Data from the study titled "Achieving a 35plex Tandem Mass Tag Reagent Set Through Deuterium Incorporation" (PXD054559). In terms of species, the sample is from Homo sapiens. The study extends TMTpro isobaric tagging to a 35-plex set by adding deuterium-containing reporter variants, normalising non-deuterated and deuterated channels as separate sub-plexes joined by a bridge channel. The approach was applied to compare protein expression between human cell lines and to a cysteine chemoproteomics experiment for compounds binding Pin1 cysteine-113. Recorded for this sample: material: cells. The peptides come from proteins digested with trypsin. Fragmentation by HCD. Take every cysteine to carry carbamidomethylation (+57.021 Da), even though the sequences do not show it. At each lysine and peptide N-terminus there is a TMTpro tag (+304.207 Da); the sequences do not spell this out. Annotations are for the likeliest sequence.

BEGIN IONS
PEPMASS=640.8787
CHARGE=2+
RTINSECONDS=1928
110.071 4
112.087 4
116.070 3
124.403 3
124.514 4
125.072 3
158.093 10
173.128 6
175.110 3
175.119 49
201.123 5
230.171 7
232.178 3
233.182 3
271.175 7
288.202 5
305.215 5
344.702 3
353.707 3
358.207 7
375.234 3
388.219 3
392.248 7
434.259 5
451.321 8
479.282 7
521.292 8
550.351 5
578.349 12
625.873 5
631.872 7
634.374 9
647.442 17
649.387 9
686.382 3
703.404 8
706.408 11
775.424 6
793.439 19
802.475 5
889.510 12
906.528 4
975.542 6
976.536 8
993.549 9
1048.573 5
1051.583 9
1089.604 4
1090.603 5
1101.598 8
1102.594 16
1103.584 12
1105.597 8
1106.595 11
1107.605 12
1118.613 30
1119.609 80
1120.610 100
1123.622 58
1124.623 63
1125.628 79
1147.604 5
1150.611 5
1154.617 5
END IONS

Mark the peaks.
112.087: immonium R-NH3 | 158.093: y1-NH3 | 175.119: y1 | 271.175: y2-NH3 | 288.202: y2 | 305.215: tag ion | 358.207: y3-NH3 | 375.234: y3 | 392.248: b1 | 479.282: b2 | 550.351: a3 | 578.349: b3 | 631.872: prec-H2O++ | 649.387: b4 | 686.382: y7-NH3 | 703.404: y7 | 706.408: b5 | 775.424: b6-H2O | 793.439: b6 | 802.475: y8 | 889.510: y9 | 906.528: b7 | 975.542: b8-H2O | 993.549: b8

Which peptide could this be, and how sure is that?
1) SSVAGSLSLR 0.99

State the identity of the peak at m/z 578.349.
Assignment for m/z 578.349: b3, i.e. the first 3 residues (SSV), charge 1+.

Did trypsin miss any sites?
There are none.

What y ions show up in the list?
y1, y2, y3, y7, y8 and y9.

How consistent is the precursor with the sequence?
m/z calculated: 640.8783. Resulting error: +0.6 ppm.